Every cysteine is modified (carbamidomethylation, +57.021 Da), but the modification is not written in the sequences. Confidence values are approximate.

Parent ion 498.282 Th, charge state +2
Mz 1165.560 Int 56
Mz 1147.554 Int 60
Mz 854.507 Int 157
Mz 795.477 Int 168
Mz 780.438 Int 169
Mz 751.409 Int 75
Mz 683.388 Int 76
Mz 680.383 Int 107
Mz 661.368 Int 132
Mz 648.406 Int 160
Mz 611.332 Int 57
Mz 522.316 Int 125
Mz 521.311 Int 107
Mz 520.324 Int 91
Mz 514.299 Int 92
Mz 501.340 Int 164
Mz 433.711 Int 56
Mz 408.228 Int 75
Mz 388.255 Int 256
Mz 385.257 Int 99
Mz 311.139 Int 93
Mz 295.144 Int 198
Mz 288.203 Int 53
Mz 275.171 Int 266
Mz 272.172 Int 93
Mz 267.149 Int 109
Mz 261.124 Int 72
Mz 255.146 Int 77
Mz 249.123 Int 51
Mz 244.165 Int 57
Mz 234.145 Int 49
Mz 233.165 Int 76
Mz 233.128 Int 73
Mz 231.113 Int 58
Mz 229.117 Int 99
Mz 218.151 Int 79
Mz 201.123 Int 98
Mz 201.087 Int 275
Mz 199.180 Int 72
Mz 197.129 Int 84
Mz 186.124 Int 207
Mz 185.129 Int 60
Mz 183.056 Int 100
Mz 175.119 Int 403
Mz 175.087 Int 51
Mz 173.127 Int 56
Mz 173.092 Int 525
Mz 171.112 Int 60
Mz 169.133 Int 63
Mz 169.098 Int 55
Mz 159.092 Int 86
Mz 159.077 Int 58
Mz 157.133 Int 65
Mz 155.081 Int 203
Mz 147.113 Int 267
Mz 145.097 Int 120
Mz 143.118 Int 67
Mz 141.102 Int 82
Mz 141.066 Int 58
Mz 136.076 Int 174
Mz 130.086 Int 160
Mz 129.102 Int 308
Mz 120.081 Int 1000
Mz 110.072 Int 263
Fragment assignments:
immonium F	120.081
y1-H2O	129.102
y1-NH3	130.086
y1	147.113
a2	173.092
b2	201.087
y2-NH3	201.123
y2	218.151
y3	275.171
y4	388.255
int. FFI	408.228
y5	501.340
int. FFII	521.311
y6	648.406
y7	795.477
Sequence: AEFFIIGAK (firm)
Formula: C49H74N10O12; Bonds covered: 7 of 8; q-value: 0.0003

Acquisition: Species in the dataset: Spodoptera frugiperda and Trichoplusia ni. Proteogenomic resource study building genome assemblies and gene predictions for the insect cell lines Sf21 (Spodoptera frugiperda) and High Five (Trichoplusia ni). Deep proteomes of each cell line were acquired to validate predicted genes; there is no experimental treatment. Sample details: strain: Sf21; material: cells; extract: tryptic peptides, high pH reversed-phase prefractionated; method: MaxQuant Andromeda peak list, HCD FTMS. Peptides were generated by digestion with trypsin. The software merged each recognised isotope cluster into one peak at charge 1.